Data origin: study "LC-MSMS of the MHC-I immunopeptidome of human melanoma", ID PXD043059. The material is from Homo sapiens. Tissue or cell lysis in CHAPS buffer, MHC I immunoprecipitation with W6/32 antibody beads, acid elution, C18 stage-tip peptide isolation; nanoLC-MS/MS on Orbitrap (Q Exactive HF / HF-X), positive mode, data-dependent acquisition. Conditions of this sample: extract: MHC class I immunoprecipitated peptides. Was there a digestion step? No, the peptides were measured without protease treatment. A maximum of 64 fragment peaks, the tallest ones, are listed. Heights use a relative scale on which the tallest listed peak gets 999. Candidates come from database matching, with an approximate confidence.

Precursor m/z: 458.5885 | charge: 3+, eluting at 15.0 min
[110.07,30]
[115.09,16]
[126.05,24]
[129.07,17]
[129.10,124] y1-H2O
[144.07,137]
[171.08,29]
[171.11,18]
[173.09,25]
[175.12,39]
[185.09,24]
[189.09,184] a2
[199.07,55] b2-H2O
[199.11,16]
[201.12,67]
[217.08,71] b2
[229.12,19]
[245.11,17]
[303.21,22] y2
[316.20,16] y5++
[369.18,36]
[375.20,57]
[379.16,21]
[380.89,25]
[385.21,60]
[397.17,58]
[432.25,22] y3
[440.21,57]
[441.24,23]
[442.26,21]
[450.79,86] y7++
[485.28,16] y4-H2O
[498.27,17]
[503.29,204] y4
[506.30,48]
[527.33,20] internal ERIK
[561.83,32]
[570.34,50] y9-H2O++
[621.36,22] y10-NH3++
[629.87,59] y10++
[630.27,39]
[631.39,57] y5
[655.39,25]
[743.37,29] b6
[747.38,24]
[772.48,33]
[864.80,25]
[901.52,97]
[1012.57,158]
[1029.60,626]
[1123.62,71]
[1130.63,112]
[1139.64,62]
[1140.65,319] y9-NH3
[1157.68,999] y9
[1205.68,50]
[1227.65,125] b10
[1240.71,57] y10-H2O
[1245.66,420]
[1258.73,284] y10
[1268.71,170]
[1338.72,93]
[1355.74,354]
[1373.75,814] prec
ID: DTQERIKAERK (99%)
Molecular formula: C56H100N20O20
Share of listed intensity explained: 52%
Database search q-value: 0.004
Organism: Homo sapiens
Neutral mass: 1372.744 Da
Residues whose order the peaks leave open: Q3-E4, R5-I6